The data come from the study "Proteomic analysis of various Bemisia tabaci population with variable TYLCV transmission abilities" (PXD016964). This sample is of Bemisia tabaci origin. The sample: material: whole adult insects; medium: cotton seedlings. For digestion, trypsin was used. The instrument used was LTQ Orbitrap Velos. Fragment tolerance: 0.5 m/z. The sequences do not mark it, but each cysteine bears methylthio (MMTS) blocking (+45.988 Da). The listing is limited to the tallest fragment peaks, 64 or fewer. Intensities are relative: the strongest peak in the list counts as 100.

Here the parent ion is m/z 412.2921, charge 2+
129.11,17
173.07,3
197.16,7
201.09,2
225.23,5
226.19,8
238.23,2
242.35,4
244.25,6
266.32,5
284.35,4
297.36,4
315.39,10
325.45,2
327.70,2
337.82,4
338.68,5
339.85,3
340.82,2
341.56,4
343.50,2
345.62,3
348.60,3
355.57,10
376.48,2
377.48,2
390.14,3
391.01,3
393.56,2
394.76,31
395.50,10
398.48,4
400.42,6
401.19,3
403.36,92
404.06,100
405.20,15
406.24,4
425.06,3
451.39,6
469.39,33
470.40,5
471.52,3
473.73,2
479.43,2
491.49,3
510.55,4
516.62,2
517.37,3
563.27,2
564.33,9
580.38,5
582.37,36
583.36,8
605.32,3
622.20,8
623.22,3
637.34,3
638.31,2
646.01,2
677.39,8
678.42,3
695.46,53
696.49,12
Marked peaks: {"y1-H2O": 129.11, "b2-NH3": 225.23, "y2": 244.25, "prec-H2O^2": 403.36, "y4": 469.39, "y4+i": 470.40, "y5-H2O": 564.33, "b5": 580.38, "y5": 582.37, "y5+i": 583.36, "y6": 695.46, "y6+i": 696.49}
Peptide: KIIPKPK
Estimated confidence: 99%
PTMs: none | Chemical formula: C40H74N10O8 | Theoretical neutral mass: 822.5691 Da | Matched intensity: 46% | Backbone bonds with an ion: 4 of 6 | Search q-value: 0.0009 | From protein: 40S ribosomal protein S7 (BEMITA_LOCUS4125, A0A9P0A6A3) | Location: 136-142 | Taxon: Bemisia tabaci